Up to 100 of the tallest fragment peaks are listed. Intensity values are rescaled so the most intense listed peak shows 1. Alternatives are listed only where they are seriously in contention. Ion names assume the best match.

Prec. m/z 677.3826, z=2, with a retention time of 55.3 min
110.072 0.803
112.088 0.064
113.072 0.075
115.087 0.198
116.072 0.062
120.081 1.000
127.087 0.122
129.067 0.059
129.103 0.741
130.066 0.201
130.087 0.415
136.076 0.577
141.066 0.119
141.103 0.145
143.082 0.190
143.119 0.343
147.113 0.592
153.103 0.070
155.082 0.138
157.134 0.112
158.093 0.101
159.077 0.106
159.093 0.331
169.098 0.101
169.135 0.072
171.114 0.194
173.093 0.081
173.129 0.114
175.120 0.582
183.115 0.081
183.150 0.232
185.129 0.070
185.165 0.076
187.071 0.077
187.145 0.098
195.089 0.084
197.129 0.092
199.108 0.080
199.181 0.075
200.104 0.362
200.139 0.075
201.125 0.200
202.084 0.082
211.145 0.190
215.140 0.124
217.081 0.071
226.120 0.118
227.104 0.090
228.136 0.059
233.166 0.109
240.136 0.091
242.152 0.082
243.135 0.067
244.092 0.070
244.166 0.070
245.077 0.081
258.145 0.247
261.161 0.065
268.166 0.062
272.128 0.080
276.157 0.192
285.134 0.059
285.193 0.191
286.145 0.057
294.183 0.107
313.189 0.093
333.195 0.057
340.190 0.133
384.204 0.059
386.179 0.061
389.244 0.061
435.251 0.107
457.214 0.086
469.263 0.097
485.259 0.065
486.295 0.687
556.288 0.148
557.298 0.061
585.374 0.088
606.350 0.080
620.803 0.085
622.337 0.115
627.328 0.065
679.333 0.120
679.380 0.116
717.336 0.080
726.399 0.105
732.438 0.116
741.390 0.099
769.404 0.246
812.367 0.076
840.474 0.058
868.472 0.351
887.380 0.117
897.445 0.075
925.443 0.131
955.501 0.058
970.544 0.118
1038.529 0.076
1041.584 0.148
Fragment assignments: y1 +K (147.113), y2 +E (276.157), y3 +L (389.244), y4 +P (486.295), y5 +V (585.374), y6 +F (732.438), y7²⁺ +H (435.251), y8 +T (970.544), y9 +A (1041.584), y11²⁺ +GL (606.350), b2 +AA (143.082), b3 +G (200.104), b4 +L (313.189), b7 +ATH (622.337), b8 +F (769.404), b9 +V (868.472), y1-H2O (129.103), y1-NH3 (130.087), y2-H2O (258.145), y4-NH3 (469.263), a2 (115.087), a4 (285.193), a9 (840.474), internal-AGL (242.152), internal-PLE (340.190), internal-HFV (384.204), immonium H (110.072), immonium F (120.081)
Top hit: AAGLATHFVPLEK (prob. 0.99)
Formula: C63H100N16O17
Error: +4.0 ppm
Intensity explained: 48%
Backbone bonds with an ion: 11 of 12

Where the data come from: Digested with trypsin. How were the ions fragmented? By HCD.